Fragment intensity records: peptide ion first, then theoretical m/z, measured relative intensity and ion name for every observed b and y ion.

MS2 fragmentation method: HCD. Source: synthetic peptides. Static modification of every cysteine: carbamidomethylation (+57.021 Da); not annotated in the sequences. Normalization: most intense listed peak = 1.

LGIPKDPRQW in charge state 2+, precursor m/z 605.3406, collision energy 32
[
171.113=0.04 "b2"
205.097=0.02 "y1"
284.197=0.02 "b3"
381.250=0.01 "b4"
415.219=0.04 "y6^2+"
463.746=0.57 "y7^2+"
520.288=0.02 "y8^2+"
548.799=0.02 "y9^2+"
586.310=1.00 "y4"
624.372=0.15 "b6"
701.337=0.08 "y5"
829.432=0.04 "y6"
926.484=0.29 "y7"
]

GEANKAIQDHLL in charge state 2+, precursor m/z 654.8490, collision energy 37
[
132.102=0.29 "y1"
187.071=1.00 "b2"
245.186=0.17 "y2"
258.108=0.32 "b3"
372.151=0.13 "b4"
382.245=0.27 "y3"
497.272=0.17 "y4"
500.246=0.14 "b5"
532.760=0.46 "b10^2+"
571.283=0.45 "b6"
589.302=0.13 "b11^2+"
625.330=0.21 "y5"
626.338=0.10 "y11^2+"
684.367=0.27 "b7"
738.414=0.27 "y6"
809.452=0.47 "y7"
812.426=0.17 "b8"
927.453=0.88 "b9"
937.547=0.16 "y8"
1051.589=0.09 "y9"
1064.512=0.22 "b10"
]

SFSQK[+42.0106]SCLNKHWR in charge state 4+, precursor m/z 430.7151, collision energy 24
[
175.119=0.03 "y1"
235.108=0.19 "b2"
249.632=0.04 "y3^2+"
310.656=0.03 "b5^2+"
322.140=0.01 "b3"
361.198=0.07 "y2"
367.519=0.02 "y8^3+"
370.701=0.05 "y5^2+"
424.221=0.07 "y9^3+"
427.243=0.10 "y6^2+"
450.198=0.01 "b4"
466.907=0.08 "y10^3+"
495.918=1.00 "y11^3+"
498.257=0.13 "y3"
507.259=0.23 "y7^2+"
544.940=0.09 "y12^3+"
550.775=0.57 "y8^2+"
626.352=0.03 "y4"
635.827=0.73 "y9^2+"
699.857=0.06 "y10^2+"
740.395=0.04 "y5"
743.373=0.04 "y11^2+"
]

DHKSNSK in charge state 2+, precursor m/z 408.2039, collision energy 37
[
147.113=0.56 "y1"
234.145=0.51 "y2"
253.093=0.49 "b2"
348.188=0.23 "y3"
350.690=0.59 "y6^2+"
381.188=0.10 "b3"
435.220=1.00 "y4"
468.220=0.09 "b4"
563.315=0.75 "y5"
]

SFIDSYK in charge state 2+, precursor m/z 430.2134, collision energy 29
[
147.113=0.10 "y1"
235.108=0.21 "b2"
310.176=0.12 "y2"
386.697=0.03 "y6^2+"
397.208=0.24 "y3"
512.235=0.37 "y4"
625.319=1.00 "y5"
772.388=0.08 "y6"
]

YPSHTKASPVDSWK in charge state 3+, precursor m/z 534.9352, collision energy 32
[
147.113=0.25 "y1"
261.123=0.12 "b2"
333.192=0.11 "y2"
348.155=0.02 "b3"
357.682=0.05 "b6^2+"
366.190=0.60 "y6^2+"
409.706=0.09 "y7^2+"
420.224=0.34 "y3"
436.717=0.09 "b8^2+"
485.214=0.05 "b4"
509.272=0.03 "y9^2+"
534.777=0.20 "b10^2+"
559.796=0.05 "y10^2+"
586.262=0.06 "b5"
592.291=0.06 "b11^2+"
628.325=0.28 "y11^2+"
634.320=0.22 "y5"
635.807=0.03 "b12^2+"
671.841=0.57 "y12^2+"
714.357=0.06 "b6"
720.367=1.00 "y13^2+"
731.372=0.58 "y6"
818.404=0.23 "y7"
872.426=0.09 "b8"
889.441=0.26 "y8"
1017.536=0.12 "y9"
1118.584=0.12 "y10"
]

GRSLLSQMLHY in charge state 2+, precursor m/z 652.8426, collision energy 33
[
182.081=0.03 "y1"
214.130=0.03 "b2"
319.140=0.78 "y2"
371.714=0.05 "b7^2+"
414.246=0.02 "b4"
432.224=0.07 "y3"
437.234=0.06 "b8^2+"
493.776=0.02 "b9^2+"
527.330=0.06 "b5"
562.306=0.28 "b10^2+"
563.265=0.02 "y4"
614.362=0.04 "b6"
691.323=0.01 "y5"
742.421=0.29 "b7"
778.355=0.05 "y6"
873.461=0.50 "b8"
891.439=0.03 "y7"
986.545=1.00 "b9"
1091.555=0.02 "y9"
]

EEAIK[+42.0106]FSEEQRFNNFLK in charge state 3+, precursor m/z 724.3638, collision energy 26
[
147.113=0.02 "y1"
259.092=0.07 "b2"
260.197=0.02 "y2"
330.130=0.08 "b3"
443.214=0.02 "b4"
533.793=0.02 "y8^2+"
598.315=0.02 "y9^2+"
613.319=0.01 "b5"
662.836=0.05 "y10^2+"
706.352=0.40 "y11^2+"
779.886=0.91 "y12^2+"
864.939=1.00 "y13^2+"
921.481=0.25 "y14^2+"
956.999=0.34 "y15^2+"
]

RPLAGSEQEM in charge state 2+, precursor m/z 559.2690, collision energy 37
[
150.058=0.56 "y1"
254.161=0.08 "b2"
279.101=0.03 "y2"
291.672=0.02 "b6^2+"
356.193=0.04 "b7^2+"
367.245=0.11 "b3"
438.282=0.18 "b4"
484.743=0.02 "b9^2+"
495.304=0.24 "b5"
582.336=0.39 "b6"
711.378=1.00 "b7"
839.437=0.54 "b8"
968.480=0.23 "b9"
]

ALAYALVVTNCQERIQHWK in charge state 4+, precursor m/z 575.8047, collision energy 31
[
147.113=0.18 "y1"
185.128=0.29 "b2"
256.166=0.13 "b3"
333.192=0.14 "y2"
419.229=0.15 "b4"
470.251=0.10 "y3"
490.266=0.22 "b5"
603.350=0.18 "b6"
642.817=0.16 "y9^2+"
699.838=0.32 "y10^2+"
702.419=0.04 "b7"
711.394=0.04 "y5"
750.362=1.00 "y11^2+"
799.896=0.70 "y12^2+"
849.431=0.34 "y13^2+"
905.973=0.18 "y14^2+"
941.491=0.21 "y15^2+"
]